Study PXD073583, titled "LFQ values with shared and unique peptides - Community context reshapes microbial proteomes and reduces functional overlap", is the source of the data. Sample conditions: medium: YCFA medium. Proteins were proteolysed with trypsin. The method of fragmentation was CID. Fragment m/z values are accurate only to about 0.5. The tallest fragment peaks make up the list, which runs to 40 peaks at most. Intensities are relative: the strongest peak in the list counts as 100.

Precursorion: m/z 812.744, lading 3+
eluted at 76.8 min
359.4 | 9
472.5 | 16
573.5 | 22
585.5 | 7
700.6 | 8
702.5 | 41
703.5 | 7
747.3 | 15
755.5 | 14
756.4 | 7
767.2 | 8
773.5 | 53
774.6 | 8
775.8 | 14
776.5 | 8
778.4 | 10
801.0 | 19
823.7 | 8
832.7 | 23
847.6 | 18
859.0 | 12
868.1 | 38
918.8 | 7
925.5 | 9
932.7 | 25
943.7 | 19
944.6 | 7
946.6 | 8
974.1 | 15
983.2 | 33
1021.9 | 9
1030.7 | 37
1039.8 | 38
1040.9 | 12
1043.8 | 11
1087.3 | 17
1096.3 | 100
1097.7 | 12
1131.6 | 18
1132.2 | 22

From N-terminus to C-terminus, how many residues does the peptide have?
22 residues in total.

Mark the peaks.
b20++ at 1096.3, y7 at 773.5, y6 at 702.5, b19++ at 1039.8, b16++ at 868.1, b19-H2O++ at 1030.7, b18++ at 983.2, b17++ at 932.7, b15++ at 832.7, y5 at 573.5, y9 at 943.7, b21++ at 1131.6, b20-H2O++ at 1087.3, y4 at 472.5, b18-H2O++ at 974.1, b13++ at 747.3, b14++ at 775.8, y7-H2O at 755.5, b16-H2O++ at 859.0, y20++ at 1097.7, y3 at 359.4, y7 isotope at 774.6, y7-H2O isotope at 756.4, y6 isotope at 703.5, y9 isotope at 944.6

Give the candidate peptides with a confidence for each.
EILDEYATKDDAEGLAETILAR
Probability: 99%